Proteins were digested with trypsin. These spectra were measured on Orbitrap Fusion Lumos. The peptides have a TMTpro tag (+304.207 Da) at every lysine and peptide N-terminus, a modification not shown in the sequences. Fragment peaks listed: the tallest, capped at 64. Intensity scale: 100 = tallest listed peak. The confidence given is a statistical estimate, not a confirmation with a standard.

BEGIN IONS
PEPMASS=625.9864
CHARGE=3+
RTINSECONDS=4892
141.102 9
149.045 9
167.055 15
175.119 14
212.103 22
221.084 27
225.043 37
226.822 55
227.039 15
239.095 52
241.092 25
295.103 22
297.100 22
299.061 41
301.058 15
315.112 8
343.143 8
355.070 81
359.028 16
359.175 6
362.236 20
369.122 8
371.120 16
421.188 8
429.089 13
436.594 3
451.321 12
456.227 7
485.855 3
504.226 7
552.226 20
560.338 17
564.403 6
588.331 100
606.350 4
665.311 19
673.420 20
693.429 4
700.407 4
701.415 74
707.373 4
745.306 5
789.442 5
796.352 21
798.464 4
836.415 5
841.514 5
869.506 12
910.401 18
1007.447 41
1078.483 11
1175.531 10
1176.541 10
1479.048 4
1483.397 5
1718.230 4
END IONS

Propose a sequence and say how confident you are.
GPQ[+0.9840]LPAPNMLMMDR, 98%

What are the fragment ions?
y1 175.119
y3 421.188
y4 552.226
y5 665.311
y6 796.352
y7 910.401
y8 1007.447
y8++ 504.226
y9 1078.483
y10 1175.531
b1 362.236
b3 588.331
b4 701.415
b5 798.464
b6 869.506
a3 560.338
a4 673.420
a6 841.514
int(PNM) 343.143
int(NML) 359.175
int(PNML) 456.227
y10 iso1 1176.541